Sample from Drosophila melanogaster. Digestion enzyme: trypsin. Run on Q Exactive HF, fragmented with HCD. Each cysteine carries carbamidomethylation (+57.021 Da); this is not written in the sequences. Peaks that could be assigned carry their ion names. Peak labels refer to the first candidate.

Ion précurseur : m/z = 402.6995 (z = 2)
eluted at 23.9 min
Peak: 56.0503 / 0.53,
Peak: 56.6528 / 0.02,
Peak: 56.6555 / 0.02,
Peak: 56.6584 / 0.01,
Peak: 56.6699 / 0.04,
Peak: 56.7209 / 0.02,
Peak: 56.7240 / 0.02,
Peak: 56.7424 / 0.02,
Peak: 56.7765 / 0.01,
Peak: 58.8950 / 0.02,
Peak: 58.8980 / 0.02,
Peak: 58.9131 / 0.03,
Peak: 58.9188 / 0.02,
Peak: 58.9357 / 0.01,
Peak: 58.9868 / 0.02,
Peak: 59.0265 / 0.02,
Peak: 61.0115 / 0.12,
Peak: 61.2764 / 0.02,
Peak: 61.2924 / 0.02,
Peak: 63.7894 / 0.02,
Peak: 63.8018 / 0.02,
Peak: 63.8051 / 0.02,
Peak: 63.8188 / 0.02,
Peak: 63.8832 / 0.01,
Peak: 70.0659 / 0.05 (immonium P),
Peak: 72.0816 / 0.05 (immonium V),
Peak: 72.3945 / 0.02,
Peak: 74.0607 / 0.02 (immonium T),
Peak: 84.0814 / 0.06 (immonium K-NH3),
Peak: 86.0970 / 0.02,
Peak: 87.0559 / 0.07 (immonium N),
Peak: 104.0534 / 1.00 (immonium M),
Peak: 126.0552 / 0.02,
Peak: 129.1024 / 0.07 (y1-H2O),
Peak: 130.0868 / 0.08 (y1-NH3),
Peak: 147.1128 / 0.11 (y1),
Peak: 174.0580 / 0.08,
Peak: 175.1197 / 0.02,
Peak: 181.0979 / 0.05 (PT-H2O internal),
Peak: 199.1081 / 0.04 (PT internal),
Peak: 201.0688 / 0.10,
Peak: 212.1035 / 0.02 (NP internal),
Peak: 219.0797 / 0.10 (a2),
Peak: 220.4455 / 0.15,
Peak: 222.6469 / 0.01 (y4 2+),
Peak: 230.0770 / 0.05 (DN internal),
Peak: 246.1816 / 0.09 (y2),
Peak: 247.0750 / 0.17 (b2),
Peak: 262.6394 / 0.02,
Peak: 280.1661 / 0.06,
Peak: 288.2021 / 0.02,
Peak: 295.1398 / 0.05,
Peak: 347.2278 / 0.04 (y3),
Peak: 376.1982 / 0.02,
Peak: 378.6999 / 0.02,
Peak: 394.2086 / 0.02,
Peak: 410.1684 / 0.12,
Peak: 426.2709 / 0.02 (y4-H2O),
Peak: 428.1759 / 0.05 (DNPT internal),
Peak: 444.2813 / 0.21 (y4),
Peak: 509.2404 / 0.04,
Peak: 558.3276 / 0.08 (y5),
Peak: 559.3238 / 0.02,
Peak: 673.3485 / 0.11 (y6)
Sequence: MDNPTVK
Assignment confidence: 99%
Modified residues: none; Chemical formula: C33H57N9O12S; Error: -0.4 ppm; Matched intensity: 58%; Protein match: Glycerol-3-phosphate dehydrogenase (Gpo1, Q7K569); Protein positions: 293-299; Observed mass: 803.384 Da; Residues the ladder does not order: none